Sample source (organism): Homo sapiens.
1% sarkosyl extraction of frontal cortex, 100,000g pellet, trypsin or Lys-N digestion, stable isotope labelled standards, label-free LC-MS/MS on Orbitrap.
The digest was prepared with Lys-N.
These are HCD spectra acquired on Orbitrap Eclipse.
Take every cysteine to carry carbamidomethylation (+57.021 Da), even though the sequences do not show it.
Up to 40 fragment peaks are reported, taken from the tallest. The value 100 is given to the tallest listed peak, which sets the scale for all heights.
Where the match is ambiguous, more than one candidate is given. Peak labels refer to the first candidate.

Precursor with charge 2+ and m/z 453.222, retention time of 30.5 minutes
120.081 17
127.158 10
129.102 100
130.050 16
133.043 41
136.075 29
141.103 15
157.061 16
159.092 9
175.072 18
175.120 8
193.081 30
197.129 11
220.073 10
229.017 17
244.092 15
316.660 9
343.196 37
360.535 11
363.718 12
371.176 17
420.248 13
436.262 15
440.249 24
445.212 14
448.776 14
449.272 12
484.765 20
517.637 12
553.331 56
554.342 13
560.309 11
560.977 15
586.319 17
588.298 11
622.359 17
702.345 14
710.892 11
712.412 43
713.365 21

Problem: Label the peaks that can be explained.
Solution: 193.081 -> y2; 343.196 -> b3; 440.249 -> b4; 553.331 -> b5; 713.365 -> b6; 175.072 -> y2-H2O; 371.176 -> PLC internal; 133.043 -> immonium C(cam)

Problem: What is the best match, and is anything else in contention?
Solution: KVDPLCSS (98%)

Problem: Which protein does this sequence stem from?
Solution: G protein-regulated inducer of neurite outgrowth 1 (GPRIN1, Q7Z2K8), residues 216 to 223.

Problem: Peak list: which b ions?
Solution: b3, b4, b5 and b6.

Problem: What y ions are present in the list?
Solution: y2.

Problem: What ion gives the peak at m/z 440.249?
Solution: Identity of m/z 440.249: b4 - the first 4 residues (KVDP), charge 1+.